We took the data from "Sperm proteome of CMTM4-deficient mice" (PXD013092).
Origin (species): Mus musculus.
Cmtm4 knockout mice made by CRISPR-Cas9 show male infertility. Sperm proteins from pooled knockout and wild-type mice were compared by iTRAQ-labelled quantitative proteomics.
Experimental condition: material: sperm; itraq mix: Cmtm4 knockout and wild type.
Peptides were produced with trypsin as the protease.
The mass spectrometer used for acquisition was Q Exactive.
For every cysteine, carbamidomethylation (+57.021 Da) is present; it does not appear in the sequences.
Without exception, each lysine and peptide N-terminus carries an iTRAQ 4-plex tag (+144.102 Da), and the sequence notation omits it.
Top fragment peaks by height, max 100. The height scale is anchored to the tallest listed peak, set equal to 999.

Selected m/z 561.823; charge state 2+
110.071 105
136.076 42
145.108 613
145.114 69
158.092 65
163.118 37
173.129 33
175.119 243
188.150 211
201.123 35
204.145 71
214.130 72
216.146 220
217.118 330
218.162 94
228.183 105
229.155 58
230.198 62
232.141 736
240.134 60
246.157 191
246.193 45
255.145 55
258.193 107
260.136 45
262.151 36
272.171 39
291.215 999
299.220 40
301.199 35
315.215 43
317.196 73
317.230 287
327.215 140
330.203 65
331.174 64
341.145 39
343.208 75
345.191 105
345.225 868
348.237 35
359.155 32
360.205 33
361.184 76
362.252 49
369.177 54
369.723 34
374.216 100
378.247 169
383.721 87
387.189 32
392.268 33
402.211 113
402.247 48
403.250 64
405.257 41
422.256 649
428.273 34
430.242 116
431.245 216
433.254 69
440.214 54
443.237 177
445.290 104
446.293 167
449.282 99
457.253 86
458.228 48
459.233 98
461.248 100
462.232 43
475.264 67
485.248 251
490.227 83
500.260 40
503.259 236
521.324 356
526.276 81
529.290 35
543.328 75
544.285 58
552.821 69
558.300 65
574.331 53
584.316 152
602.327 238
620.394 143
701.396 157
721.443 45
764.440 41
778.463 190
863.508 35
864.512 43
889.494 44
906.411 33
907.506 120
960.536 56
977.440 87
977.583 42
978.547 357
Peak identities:
291.22: y1
422.26: y2
521.32: y3
620.39: y4
721.44: y5
778.46: y6
907.51: y7
216.15: b1
345.19: b2
402.21: b3
503.26: b4
602.33: b5
701.40: b6
889.49: y7-H2O
485.25: b4-H2O
584.32: b5-H2O
188.15: a1
317.20: a2
374.22: a3
475.26: a4
574.33: a5
552.82: prec-H2O++
387.19: int EGTV
145.11: tag ion
Match: AEGTVVMK
Match probability: 99%
PTMs: only the fixed ones
Elemental formula: C43[13C]6H87N11[15N]2O14S
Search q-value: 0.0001
Taxon: Mus musculus
Neutral mass: 1121.631 Da